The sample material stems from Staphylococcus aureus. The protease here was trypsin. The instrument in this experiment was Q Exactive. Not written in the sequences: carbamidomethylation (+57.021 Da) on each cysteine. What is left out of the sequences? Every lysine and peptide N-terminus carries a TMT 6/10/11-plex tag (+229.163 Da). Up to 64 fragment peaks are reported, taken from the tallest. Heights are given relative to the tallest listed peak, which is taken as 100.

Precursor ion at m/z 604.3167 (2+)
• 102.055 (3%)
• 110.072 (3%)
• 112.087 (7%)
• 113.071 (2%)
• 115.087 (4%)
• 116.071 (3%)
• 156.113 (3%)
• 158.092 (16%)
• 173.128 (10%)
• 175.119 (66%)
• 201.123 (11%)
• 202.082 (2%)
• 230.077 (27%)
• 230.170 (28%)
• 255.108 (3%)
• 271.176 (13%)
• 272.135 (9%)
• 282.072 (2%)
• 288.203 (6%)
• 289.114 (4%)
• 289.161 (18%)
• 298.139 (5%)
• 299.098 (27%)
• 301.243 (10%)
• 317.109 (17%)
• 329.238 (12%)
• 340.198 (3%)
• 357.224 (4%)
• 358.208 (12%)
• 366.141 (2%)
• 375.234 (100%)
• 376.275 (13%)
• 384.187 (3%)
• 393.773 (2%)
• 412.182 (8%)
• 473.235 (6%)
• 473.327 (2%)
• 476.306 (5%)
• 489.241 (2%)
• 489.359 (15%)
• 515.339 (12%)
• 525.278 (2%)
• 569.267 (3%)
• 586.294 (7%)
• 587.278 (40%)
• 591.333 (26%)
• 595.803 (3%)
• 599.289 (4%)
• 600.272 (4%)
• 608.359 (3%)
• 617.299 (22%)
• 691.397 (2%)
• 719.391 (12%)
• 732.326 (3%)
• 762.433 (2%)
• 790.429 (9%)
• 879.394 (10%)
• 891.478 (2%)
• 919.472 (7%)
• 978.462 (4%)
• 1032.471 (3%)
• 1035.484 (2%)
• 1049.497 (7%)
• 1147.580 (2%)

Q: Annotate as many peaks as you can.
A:
m/z 175.119: y1
m/z 289.161: y2
m/z 489.241: y4
m/z 617.299: y5
m/z 732.326: y6
m/z 879.394: y7
m/z 329.238: b1
m/z 476.306: b2
m/z 591.333: b3
m/z 719.391: b4
m/z 790.429: b5
m/z 919.472: b6
m/z 158.092: y1-NH3
m/z 272.135: y2-NH3
m/z 599.289: y5-H2O
m/z 600.272: y5-NH3
m/z 301.243: a1
m/z 691.397: a4
m/z 762.433: a5
m/z 891.478: a6
m/z 595.803: precursor-NH3^2+
m/z 102.055: Imm-E
m/z 112.087: Imm-R-NH3
m/z 230.170: whole tag

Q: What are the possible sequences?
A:
1. VFDQAENR | 99%

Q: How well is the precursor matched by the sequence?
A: Since the calculated m/z is 604.3171, the error works out to -0.6 ppm.

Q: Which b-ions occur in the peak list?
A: b1, b2, b3, b4, b5 and b6.

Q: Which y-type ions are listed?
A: y1, y2, y4, y5, y6 and y7.